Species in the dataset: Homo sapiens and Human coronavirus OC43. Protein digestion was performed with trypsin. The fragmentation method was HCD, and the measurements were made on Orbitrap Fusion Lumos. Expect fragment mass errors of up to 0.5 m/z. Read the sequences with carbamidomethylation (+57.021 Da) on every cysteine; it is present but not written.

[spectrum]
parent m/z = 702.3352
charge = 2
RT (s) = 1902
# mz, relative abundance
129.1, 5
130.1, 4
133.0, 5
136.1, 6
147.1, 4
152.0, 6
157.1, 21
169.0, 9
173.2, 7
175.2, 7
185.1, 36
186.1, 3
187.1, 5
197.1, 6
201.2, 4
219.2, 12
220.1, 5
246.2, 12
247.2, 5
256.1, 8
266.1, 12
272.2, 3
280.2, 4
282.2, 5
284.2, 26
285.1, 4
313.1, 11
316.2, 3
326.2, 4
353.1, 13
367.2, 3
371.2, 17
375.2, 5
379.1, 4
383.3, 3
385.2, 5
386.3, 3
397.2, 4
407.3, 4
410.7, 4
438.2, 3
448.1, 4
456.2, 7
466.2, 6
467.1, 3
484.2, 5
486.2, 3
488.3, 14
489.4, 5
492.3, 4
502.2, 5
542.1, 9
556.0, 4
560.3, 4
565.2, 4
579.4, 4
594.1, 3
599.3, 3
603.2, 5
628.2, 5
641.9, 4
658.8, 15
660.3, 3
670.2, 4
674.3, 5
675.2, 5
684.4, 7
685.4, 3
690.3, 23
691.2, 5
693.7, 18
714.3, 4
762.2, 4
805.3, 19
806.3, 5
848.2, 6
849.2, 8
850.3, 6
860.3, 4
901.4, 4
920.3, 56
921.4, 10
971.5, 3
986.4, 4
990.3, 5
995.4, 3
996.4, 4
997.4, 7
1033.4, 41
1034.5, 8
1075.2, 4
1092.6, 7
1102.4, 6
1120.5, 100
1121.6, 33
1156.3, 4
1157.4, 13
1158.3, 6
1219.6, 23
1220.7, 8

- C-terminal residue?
  R (arginine).

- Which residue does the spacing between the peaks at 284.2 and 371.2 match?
  gap=87.0; residue=serine (S); residue mass=87.0

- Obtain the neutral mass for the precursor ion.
  The m/z less the proton mass (1.00728), all multiplied by 2, is 1402.656 Da.

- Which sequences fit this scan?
  SPVSLDDSDIEAR
Probability: 0.99
Also possible: none in contention

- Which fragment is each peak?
  1120.5: y10
920.3: y8
1033.4: y9
185.1: b2
1121.6: y10 13C
284.2: b3
690.3: y6
1219.6: y11
157.1: a2 or y1-H2O
805.3: y7
693.7: parent-H2O++
371.2: b4
658.8: y12++
488.3: y4
353.1: b4-H2O
246.2: y2
266.1: b3-H2O
921.4: y8 13C
1034.5: y9 13C
1220.7: y11 13C
456.2: a5
175.2: y1
466.2: b5-H2O
1102.4: y10-H2O
691.2: y6 13C
489.4: y4 13C
603.2: y5
806.3: y7 13C
375.2: y3
484.2: b5
714.3: b7
599.3: b6

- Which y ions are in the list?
  y1, y2, y3, y4, y5, y6, y7, y8, y9, y10, y11 and y12.

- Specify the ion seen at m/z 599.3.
  Ion b6 is the peak at m/z 599.3: the first 6 residues (SPVSLD), charge 1+.

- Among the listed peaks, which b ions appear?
  b2, b3, b4, b5, b6 and b7.